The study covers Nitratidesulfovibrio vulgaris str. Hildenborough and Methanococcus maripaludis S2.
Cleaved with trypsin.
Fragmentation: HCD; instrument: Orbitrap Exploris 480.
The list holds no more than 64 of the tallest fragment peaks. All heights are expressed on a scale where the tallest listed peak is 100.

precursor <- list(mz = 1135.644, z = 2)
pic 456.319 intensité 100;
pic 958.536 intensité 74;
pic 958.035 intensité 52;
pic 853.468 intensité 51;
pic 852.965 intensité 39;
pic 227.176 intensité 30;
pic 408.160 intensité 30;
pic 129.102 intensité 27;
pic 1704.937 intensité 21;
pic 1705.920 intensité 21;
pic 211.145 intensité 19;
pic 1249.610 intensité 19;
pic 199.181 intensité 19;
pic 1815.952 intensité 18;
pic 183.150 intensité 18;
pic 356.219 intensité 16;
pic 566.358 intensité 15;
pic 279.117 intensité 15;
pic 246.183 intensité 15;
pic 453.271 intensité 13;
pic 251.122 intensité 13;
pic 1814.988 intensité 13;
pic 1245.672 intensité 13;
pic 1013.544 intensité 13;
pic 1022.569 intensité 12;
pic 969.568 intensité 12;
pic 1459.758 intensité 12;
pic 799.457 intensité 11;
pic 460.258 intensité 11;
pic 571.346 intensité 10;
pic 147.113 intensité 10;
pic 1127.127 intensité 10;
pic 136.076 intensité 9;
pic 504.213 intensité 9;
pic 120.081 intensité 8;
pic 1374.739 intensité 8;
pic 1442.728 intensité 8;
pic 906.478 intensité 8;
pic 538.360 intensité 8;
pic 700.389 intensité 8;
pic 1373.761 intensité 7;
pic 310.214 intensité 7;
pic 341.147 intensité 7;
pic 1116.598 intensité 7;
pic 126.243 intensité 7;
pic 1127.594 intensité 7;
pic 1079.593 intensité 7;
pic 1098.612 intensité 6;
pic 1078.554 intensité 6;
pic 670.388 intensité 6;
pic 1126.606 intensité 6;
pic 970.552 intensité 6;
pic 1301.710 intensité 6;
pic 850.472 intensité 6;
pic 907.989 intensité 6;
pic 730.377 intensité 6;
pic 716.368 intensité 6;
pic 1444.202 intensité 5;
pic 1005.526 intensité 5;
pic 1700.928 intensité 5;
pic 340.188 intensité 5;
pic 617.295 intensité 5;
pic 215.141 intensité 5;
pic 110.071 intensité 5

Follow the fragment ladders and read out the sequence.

Precursor record: m/z 1135.644 | charge 2+ | neutral mass 2269.273 Da.

y series, C-terminal residue first, counted from water plus a proton (19.018):
y1 147.113: +128.095 = K
y2 246.183: +99.070 = V
y4 456.319: +210.136 = a gap, perhaps L/I + P
y5 571.346: +115.027 = D
y6 700.389: +129.043 = E
y7 799.457: +99.068 = V
y9 969.568: +170.111 = a gap, perhaps A + V, or G + L/I
y10 1098.612: +129.044 = E
y11 1245.672: +147.060 = F
y12 1373.761: +128.089 = K
The last y ion falls 896.52 short of MH+, which corresponds to a gap, not read here

With a proton (1.007) as the starting point, the b ladder from the N-terminus reads:
b2 227.176: +226.169 = possibly L/I + L/I
b3 356.219: +129.043 = E
b4 453.271: +97.052 = P
b5 566.358: +113.087 = L/I
b ion 1301.710: +735.352 = a gap, not read here

From b 566.358, y 1373.761 and the neutral mass: 331.17 = a gap, not read here

What the steps support is (226.169 Da)EPL(331.17 Da)KFE(170.111 Da)VED(210.136 Da)VK; they leave the rest open. L is written for L/I.

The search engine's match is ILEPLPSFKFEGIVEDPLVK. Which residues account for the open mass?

Gap 226.169 -> IL (226.168)
Gap 331.17 -> PSF (331.153)
Gap 170.111 -> GI (170.106)
Gap 210.136 -> PL (210.137)
The peptide's calculated mass is 2269.261 Da.

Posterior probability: 0.99
Peaks accounted for: immonium F at 120.081, y1-18 at 129.102, y1 at 147.113, internal-PL-28 at 183.150, a2 at 199.181, internal-PL at 211.145, b2 at 227.176, y2 at 246.183, internal-PLV at 310.214, internal-LEP at 340.188, b3 at 356.219, b4 at 453.271, y4 at 456.319, internal-PSFK at 460.258, a5 at 538.360, b5 at 566.358, y5 at 571.346, y6 at 700.389, y7 at 799.457, b15(2+) at 850.472, y15(2+) at 852.965, y15(2+)+i at 853.468, b16(2+) at 907.989, y17(2+) at 958.035, y17(2+)+i at 958.536, y9 at 969.568, y18-18(2+) at 1013.544, y18(2+) at 1022.569, y10 at 1098.612, prec-17(2+) at 1127.127, y11 at 1245.672, b11 at 1301.710, y12 at 1373.761, y15 at 1704.937, b16 at 1814.988